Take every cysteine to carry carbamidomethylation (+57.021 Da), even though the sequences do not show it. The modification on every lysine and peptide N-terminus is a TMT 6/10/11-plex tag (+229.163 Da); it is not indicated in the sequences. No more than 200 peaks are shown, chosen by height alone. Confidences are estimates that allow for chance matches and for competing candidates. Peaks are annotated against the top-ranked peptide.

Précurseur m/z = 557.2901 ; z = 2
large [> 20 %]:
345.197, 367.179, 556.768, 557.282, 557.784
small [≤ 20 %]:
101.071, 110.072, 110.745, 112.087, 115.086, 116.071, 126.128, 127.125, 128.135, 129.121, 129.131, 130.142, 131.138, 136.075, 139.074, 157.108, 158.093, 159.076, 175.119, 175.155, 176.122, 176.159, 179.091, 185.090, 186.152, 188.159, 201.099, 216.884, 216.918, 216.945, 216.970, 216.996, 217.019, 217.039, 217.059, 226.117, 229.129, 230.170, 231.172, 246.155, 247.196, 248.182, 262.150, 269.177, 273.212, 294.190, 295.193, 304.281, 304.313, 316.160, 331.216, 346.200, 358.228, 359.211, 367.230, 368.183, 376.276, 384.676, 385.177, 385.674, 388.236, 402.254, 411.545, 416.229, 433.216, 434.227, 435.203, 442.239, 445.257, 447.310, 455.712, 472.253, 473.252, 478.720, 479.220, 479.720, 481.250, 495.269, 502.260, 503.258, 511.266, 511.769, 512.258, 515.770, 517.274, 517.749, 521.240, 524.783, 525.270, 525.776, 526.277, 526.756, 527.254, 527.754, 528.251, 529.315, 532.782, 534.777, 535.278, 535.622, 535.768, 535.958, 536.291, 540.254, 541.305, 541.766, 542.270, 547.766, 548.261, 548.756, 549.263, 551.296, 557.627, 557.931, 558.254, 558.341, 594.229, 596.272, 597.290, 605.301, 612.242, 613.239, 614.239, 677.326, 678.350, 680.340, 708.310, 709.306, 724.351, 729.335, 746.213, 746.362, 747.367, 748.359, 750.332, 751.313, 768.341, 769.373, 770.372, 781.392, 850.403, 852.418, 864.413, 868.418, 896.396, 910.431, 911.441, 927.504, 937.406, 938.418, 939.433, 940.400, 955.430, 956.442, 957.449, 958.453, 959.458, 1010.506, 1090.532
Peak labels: 175.119 [y1 +R]; 246.155 [y2 +A]; 434.227 [y4 +TS]; 597.290 [y5 +Y]; 769.373 [y7 +AT]; 345.197 [b1 +D]; 416.229 [b2 +A]; 517.274 [b3 +T]; 680.340 [b4 +Y]; 781.392 [b5 +T]; 868.418 [b6 +S]; 157.108 [y1-H2O]; 158.093 [y1-NH3]; 229.129 [y2-NH3]; 316.160 [y3-NH3]; 850.403 [b6-H2O]; 388.236 [a2]; 557.282 [prec^2]; 112.087 [imm. R-NH3]; 136.075 [imm. Y]; 230.170 [intact tag]; 126.128 [reporter ion]; 127.125 [reporter ion]; 128.135 [reporter ion]; 129.131 [reporter ion]; 130.142 [reporter ion]; 131.138 [reporter ion]; 176.122 [y1 13C]; 231.172 [intact tag 13C]; 346.200 [b1 13C]; 557.784 [prec^2 13C]; 770.372 [y7 13C]
Candidate sequences:
- DATYTSAR (99%)
Mods: only the fixed ones
Elemental formula: C44[13C]4H77N12[15N]O17
Precursor mass error: -0.8 ppm
Cleavages seen: 7 of 7
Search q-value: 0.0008
Protein: DNA replication licensing factor MCM7 (Mcm7, A6KSS8)
Position in protein: 597-604
Taxon: Rattus norvegicus
Precursor neutral mass: 1112.566 Da
Residues the ladder does not order: none

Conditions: The specimen is from Rattus norvegicus. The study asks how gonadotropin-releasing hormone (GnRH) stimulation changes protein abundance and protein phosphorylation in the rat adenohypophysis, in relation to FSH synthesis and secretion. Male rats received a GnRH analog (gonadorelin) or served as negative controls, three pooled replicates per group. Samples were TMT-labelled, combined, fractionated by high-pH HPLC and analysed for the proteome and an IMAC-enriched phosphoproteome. Sample conditions: material: adenohypophysis; multiplexed conditions: negative control and GnRH (gonadorelin) treated. Peptides were produced with trypsin as the protease. The fragmentation method was HCD, and the measurements were made on Q Exactive HF.